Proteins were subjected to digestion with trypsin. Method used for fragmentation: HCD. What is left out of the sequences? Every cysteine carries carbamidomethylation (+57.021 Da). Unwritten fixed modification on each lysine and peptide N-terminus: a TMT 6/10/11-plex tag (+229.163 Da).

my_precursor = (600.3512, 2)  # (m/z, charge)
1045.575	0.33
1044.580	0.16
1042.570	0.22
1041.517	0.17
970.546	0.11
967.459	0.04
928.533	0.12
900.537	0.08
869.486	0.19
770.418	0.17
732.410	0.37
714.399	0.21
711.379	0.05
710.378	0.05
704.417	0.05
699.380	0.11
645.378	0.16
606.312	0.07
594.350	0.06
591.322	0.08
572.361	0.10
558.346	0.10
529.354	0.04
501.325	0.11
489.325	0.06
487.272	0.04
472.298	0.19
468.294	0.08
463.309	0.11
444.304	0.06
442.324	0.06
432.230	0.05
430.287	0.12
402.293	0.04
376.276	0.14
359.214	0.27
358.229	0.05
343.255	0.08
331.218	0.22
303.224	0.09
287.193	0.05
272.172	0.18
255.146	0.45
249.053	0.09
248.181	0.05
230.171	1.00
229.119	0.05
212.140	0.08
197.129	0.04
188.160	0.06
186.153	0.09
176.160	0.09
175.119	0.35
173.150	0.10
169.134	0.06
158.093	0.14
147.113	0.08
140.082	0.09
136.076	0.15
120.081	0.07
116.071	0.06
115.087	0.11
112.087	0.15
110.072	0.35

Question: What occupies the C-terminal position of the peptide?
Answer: The residue is arginine (R).

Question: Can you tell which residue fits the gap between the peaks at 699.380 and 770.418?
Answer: The residue mass of alanine (A) is 71.037, which matches the gap of 71.038.

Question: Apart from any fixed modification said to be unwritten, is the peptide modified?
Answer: No modification to report.

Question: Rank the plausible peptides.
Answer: TVAGSSPVPR [confident, 99%]

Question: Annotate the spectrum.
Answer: y1 = 175.12; y2 = 272.17; y4 = 468.29; y7 = 699.38; y8 = 770.42; y9 = 869.49; b1 = 331.22; b2 = 430.29; b3 = 501.33; b4 = 558.35; b5 = 645.38; b6 = 732.41; b8 = 928.53; y1-NH3 = 158.09; y2-NH3 = 255.15; b6-H2O = 714.40; a1 = 303.22; a2 = 402.29; a6 = 704.42; a8 = 900.54; immonium R-NH3 = 112.09; cleaved tag = 230.17

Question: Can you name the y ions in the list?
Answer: y1, y2, y4, y7, y8 and y9.

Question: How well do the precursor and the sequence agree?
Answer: The expected m/z is 600.3509, making the error +0.5 ppm.

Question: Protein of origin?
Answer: Zinc finger protein pita (pita, Q95RQ8), residues 163 to 172.

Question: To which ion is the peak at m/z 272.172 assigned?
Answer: It is y2 at m/z 272.172: the last 2 residues (PR), charge 1+.